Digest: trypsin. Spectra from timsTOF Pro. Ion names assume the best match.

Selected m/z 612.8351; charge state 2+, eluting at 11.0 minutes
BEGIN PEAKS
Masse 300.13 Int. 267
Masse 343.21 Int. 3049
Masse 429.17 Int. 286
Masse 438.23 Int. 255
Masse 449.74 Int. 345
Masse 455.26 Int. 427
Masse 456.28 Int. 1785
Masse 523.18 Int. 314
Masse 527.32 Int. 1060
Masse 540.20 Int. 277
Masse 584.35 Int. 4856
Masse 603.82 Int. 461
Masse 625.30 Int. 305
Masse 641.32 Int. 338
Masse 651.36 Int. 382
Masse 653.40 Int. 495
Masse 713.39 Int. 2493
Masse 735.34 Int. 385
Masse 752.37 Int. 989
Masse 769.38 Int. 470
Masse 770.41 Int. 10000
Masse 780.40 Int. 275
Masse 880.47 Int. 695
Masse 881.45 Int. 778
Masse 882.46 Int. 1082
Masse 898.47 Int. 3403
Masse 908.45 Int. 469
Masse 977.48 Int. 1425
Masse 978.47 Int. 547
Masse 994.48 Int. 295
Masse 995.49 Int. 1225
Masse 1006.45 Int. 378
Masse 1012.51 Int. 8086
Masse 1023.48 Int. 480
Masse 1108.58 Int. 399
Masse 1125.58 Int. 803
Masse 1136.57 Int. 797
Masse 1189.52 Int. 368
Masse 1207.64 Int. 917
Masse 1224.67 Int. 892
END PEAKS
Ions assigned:
343.21 → y3 +PAR
456.28 → y4 +I
584.35 → y6 +GA
713.39 → y7 +E
770.41 → y8 +G
898.47 → y9 +Q
449.74 → y9^2
1012.51 → y10 +N
455.26 → b4
641.32 → b6 +GE
769.38 → b8 +GA
882.46 → b9 +I
881.45 → y9-NH3
995.49 → y10-NH3
438.23 → b4-NH3
603.82 → precursor-H2O^2
1224.67 → precursor
300.13 → internal-NQG
Proposed sequence: VINQGEGAIPAR (0.99)
Elemental formula: C52H89N17O17 | Theoretical neutral mass: 1223.6622 Da | Precursor error: -5.4 ppm | Share of listed intensity explained: 77% | Bonds covered: 7 of 11 | Observed mass: 1223.656 Da | Stretches of unproven order: V1-I2, G7-A8, P10-R12